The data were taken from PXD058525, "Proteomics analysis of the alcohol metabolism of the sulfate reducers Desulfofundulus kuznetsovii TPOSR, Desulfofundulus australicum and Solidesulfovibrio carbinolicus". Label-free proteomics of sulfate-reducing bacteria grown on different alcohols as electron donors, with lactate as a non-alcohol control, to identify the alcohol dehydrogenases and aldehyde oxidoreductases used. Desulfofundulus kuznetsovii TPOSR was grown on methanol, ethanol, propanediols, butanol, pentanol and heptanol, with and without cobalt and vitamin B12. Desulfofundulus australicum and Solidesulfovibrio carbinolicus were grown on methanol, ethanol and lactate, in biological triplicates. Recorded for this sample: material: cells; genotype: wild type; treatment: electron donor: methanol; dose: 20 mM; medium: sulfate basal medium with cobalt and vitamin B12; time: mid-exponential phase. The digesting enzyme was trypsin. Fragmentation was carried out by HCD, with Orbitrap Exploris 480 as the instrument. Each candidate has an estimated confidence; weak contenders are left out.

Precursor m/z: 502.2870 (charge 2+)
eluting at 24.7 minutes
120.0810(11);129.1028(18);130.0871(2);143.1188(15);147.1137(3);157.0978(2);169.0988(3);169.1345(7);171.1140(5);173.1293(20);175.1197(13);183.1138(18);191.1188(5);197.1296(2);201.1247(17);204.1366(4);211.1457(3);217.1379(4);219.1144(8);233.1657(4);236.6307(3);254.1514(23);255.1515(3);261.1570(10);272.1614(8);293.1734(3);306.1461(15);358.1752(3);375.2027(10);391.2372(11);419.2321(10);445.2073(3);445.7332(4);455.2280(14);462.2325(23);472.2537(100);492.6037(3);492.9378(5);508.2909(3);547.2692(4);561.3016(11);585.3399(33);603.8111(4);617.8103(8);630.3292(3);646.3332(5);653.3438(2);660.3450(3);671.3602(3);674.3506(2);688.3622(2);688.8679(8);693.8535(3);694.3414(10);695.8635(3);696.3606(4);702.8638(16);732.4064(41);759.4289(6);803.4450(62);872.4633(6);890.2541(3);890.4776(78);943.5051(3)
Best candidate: ISAFIPAER
How sure: 0.99
Modifications: none
Monoisotopic mass: 1002.5498 Da
Share of listed intensity explained: 70%
Cleavages seen: 7 of 8
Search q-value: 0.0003
Protein: D-lactate dehydrogenase (cytochrome) (C3Y92_11995, A0A4P6HL31)
Measured neutral mass: 1002.559 Da
Stretches of unproven order: A7-E8
Explained peaks: 175.1197 [y1 +R], 375.2027 [y3 +AE], 472.2537 [y4 +P], 236.6307 [y4²⁺], 585.3399 [y5 +I], 293.1734 [y5²⁺], 732.4064 [y6 +F], 803.4450 [y7 +A], 890.4776 [y8 +S], 201.1247 [b2 +IS], 272.1614 [b3 +A], 419.2321 [b4 +F], 358.1752 [y3-NH3], 455.2280 [y4-NH3], 872.4633 [y8-H2O], 183.1138 [b2-H2O], 254.1514 [b3-H2O], 173.1293 [a2], 391.2372 [a4], 169.0988 [int(PA)], 191.1188 [int(AF-CO)], 211.1457 [int(IP)], 219.1144 [int(AF)], 306.1461 [int(SAF)], 120.0810 [Imm-F]